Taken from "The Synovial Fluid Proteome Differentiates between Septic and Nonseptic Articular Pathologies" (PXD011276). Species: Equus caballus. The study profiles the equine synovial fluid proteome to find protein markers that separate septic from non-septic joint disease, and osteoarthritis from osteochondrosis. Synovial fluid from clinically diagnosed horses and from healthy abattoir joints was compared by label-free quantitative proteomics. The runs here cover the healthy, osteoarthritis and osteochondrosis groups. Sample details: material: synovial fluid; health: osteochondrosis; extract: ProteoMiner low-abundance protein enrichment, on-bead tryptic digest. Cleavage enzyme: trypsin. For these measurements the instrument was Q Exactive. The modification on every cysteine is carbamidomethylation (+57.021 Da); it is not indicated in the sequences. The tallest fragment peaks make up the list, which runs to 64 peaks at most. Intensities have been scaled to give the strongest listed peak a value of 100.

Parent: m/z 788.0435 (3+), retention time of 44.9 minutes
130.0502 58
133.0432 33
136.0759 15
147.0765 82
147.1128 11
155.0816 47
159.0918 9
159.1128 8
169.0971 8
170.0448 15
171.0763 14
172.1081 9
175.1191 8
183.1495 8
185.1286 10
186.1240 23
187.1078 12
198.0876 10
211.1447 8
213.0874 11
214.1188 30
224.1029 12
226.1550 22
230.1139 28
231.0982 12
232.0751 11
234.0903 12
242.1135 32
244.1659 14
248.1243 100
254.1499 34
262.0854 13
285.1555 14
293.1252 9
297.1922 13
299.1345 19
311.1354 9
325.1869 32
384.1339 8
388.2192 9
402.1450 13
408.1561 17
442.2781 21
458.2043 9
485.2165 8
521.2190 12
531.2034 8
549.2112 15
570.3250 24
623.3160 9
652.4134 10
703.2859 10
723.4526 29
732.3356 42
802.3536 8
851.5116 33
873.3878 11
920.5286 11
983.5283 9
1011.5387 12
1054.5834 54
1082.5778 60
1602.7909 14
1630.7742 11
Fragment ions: y1 147.0765, y2 248.1243, y3 408.1561, y7 732.3356, b2 187.1078, b4 442.2781, b6 652.4134, b7 723.4526, b8 851.5116, b9 1011.5387, b10 1082.5778, b15 1630.7742, y1-NH3 130.0502, y2-H2O 230.1139, y2-NH3 231.0982, b2-H2O 169.0971, a2 159.1128, a10 1054.5834, a15 1602.7909, int. PG 155.0816, int. PL-CO 183.1495, int. LA 185.1286, int. PL 211.1447, int. PGS-H2O 224.1029, int. CA 232.0751, int. CT-CO 234.0903, int. PGS 242.1135, int. PGV 254.1499, int. CT 262.0854, int. PGVA 325.1869, int. PGSC 402.1450, int. PGVAC 485.2165, int. PGSCF 549.2112, C(cam) immonium 133.0432
Potential peptides:
  VSVRPLAQCAPGSCFPGVACTQ, near certain
Error: +2.5 ppm | Bond coverage: 11 of 21 | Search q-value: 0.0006 | From protein: Cartilage oligomeric matrix protein (COMP, F6U3D3) | Species: Equus caballus | Cleavage: one end was not made by the enzyme